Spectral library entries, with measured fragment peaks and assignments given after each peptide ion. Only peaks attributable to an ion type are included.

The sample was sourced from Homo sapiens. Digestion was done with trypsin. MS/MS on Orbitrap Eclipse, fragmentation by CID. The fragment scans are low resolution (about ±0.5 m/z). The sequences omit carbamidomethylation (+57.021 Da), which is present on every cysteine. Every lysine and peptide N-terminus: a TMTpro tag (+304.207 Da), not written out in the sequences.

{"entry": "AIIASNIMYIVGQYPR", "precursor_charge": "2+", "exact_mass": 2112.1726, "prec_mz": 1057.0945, "peakList": [[489.39, 87, "b2"], [602.37, 69, "b3 or y5-H2O"], [620.40, 43, "y5"], [673.48, 58, "b4"], [874.43, 38, "b6"], [987.73, 37, "b7"], [995.71, 78, "y8"], [1126.70, 54, "y9"], [1281.78, 39, "b9"], [1440.88, 72, "y12"], [1441.75, 75, "y12 iso1"], [1493.85, 38, "b11 or y13-H2O"], [1511.80, 98, "y13"], [1512.80, 100, "y13 iso1"], [1624.91, 74, "y14"], [1625.91, 88, "y14 iso1"], [1737.99, 49, "y15"], [1738.95, 57, "y15 iso1"]]}
Estimated confidence: 0.99